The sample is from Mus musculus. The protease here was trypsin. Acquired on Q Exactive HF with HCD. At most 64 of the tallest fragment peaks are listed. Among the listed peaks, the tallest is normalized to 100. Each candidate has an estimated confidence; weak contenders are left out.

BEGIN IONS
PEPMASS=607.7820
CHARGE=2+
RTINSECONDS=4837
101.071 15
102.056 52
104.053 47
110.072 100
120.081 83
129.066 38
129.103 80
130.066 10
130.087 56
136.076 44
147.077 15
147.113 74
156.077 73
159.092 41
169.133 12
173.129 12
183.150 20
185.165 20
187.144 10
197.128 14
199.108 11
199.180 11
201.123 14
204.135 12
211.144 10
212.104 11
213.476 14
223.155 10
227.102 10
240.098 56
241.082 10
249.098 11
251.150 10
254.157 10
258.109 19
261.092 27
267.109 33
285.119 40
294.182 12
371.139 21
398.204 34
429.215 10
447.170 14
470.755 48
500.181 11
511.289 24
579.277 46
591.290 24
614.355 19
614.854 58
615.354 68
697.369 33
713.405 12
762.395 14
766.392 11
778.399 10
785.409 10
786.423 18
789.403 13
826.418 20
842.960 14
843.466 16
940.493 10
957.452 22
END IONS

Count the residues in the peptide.
9 residues long.

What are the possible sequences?
  EQMEWLIEH, probability 0.99

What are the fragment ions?
110.072	imm H
156.077	y1+
240.098	b2-H2O+
102.056	a1+
104.053	imm M
159.092	imm W
285.119	y2+
398.204	y3+
267.109	y2-H2O+
697.369	y5+
511.289	y4+
957.452	y7+
371.139	b3-H2O+
826.418	y6+
258.109	b2+
101.071	imm Q
447.170	int. MEW
500.181	b4-H2O+
429.215	int. EWL
241.082	b2-NH3+

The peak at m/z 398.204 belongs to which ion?
m/z 398.204 is identified as y3+, representing the last 3 residues (IEH), charge 1+.

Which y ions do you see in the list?
y1, y2, y3, y4, y5, y6 and y7.